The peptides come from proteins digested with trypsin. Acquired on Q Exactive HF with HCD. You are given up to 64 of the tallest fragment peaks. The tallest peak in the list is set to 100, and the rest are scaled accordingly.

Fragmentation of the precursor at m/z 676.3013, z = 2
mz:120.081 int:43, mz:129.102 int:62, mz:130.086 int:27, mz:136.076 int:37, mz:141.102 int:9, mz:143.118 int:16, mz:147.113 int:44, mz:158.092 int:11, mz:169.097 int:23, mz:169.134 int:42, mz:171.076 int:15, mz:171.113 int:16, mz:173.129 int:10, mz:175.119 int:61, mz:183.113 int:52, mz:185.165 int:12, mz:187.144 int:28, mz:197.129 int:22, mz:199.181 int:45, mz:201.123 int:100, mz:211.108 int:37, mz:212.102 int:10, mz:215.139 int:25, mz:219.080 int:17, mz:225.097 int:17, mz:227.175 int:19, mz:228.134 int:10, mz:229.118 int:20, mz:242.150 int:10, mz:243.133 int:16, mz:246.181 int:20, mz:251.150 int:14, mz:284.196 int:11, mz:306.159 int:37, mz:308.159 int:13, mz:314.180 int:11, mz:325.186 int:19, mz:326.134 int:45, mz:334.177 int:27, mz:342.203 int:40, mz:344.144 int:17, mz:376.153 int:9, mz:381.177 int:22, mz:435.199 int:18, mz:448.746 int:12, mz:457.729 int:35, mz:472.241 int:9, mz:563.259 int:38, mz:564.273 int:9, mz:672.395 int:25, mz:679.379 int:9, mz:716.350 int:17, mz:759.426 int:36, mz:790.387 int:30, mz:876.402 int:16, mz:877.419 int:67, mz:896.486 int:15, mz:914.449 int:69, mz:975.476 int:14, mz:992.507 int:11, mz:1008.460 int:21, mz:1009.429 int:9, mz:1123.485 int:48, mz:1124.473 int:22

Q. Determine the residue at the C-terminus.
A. R = arginine.

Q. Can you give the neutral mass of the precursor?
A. (m/z − 1.00728) × 2 = 1350.588 Da.

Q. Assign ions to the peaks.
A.
* 158.092 = y1-17
* 175.119 = y1
* 201.123 = a2
* 211.108 = b2-18
* 229.118 = b2
* 306.159 = y2
* 326.134 = b3-18
* 344.144 = b3
* 435.199 = y3
* 563.259 = y4
* 790.387 = y6
* 877.419 = y7
* 1008.460 = y8
* 1123.485 = y9

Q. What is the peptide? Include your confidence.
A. EVDMSNIQEMR [almost certain, 99%]

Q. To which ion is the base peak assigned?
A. Ion: a2. m/z: 201.123. Corresponds to the first 2 residues (EV), charge 1+, minus CO.

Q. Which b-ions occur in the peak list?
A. b2 and b3.

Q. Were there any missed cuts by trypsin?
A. None present.

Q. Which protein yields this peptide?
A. Dihydrolipoyllysine-residue succinyltransferase component of 2-oxoglutarate dehydrogenase complex, mitochondrial (Dlst, Q9D2G2), residues 254 to 264.